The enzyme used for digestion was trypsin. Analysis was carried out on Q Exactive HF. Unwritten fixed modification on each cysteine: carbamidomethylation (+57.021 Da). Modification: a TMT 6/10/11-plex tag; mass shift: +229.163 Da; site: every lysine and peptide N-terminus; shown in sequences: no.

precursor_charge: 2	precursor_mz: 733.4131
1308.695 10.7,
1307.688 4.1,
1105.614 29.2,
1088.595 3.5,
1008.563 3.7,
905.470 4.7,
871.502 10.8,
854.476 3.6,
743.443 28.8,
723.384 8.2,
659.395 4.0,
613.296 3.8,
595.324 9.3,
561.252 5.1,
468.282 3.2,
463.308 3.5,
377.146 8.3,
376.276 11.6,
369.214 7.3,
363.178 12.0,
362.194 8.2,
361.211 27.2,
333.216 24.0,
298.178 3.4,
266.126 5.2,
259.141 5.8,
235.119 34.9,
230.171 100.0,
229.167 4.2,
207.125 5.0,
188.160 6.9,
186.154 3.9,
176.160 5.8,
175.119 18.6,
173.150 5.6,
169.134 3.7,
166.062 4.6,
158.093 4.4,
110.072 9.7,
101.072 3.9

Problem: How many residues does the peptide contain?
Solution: It contains 11 residues.

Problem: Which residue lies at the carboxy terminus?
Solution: The residue is arginine (R).

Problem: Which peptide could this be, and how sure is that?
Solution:
#1 MPHQPVTAVTR, confident, 99%

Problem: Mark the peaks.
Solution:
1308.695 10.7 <?>,
1307.688 4.1 <?>,
1105.614 29.2 <y10+>,
1088.595 3.5 <y10-NH3+>,
1008.563 3.7 <y9+>,
905.470 4.7 <?>,
871.502 10.8 <y8+>,
854.476 3.6 <y8-NH3+>,
743.443 28.8 <y7+>,
723.384 8.2 <b4+>,
659.395 4.0 <?>,
613.296 3.8 <?>,
595.324 9.3 <b3+>,
561.252 5.1 <?>,
468.282 3.2 <PVTAV internal>,
463.308 3.5 <?>,
377.146 8.3 <?>,
376.276 11.6 <?>,
369.214 7.3 <PVTA internal>,
363.178 12.0 <PHQ internal>,
362.194 8.2 <?>,
361.211 27.2 <b1+>,
333.216 24.0 <a1+>,
298.178 3.4 <PVT internal>,
266.126 5.2 <HQ internal>,
259.141 5.8 <y2-NH3+>,
235.119 34.9 <PH internal>,
230.171 100.0 <tag ion>,
229.167 4.2 <?>,
207.125 5.0 <PH-CO internal>,
188.160 6.9 <?>,
186.154 3.9 <?>,
176.160 5.8 <?>,
175.119 18.6 <y1+>,
173.150 5.6 <?>,
169.134 3.7 <?>,
166.062 4.6 <?>,
158.093 4.4 <y1-NH3+>,
110.072 9.7 <imm H>,
101.072 3.9 <imm Q>

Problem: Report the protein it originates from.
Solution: Smoothelin-like protein 2 (Smtnl2, Q8CI12), residues 188 to 198.